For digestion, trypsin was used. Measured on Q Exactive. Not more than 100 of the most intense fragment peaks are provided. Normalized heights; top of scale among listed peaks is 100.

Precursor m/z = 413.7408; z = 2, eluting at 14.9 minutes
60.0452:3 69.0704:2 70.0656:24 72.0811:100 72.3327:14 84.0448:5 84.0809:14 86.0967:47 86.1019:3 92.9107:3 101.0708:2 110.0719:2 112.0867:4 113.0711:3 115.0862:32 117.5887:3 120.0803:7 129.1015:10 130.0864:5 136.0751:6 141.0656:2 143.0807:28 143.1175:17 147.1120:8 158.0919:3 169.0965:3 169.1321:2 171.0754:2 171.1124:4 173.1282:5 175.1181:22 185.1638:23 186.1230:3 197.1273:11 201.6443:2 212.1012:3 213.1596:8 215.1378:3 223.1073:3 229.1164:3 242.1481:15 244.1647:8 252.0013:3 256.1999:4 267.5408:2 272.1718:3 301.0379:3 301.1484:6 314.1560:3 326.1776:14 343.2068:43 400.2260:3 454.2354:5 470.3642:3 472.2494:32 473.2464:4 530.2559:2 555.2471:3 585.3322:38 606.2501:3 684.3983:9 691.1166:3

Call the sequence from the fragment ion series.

Taking the precursor at m/z 413.7408 with its charge of 2+, we get a neutral mass of 825.467 Da.

y ions in order from the C-terminus, measured from water plus a proton (19.018):
y1 175.1181: +156.1003 = R
y3 343.2068: +168.0887 = a gap consistent with A + P
y4 472.2494: +129.0426 = E
y5 585.3322: +113.0828 = L/I
y6 684.3983: +99.0661 = V
Difference between MH+ and the last y ion: 142.08 = a mass that would fit A + A

Series: b; read from: N-terminus; start: a proton (1.007):
b2 143.0807: +142.0734 = a mass that would fit A + A
b3 242.1481: +99.0674 = V

Combined: [142.0734]VLE[168.0887]R. These steps give only the mass of each gap. L is written for L/I.

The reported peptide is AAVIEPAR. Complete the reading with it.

- AA: calculated 142.074, observed 142.0734
- PA: calculated 168.090, observed 168.0887
Total: 825.471 Da calculated, 825.467 Da from the precursor.

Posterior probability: 0.99
Peak annotations:
- 70.0656: immonium P
- 72.0811: immonium V
- 84.0448: immonium E-18
- 86.0967: immonium L/I
- 112.0867: immonium R-17
- 115.0862: a2
- 143.0807: b2
- 143.1175: int AV-28
- 158.0919: y1-17
- 169.0965: int PA
- 171.1124: int AV
- 175.1181: y1
- 185.1638: int VI-28
- 213.1596: int VI
- 242.1481: b3
- 326.1776: y3-17
- 343.2068: y3
- 454.2354: y4-18
- 472.2494: y4
- 585.3322: y5
- 684.3983: y6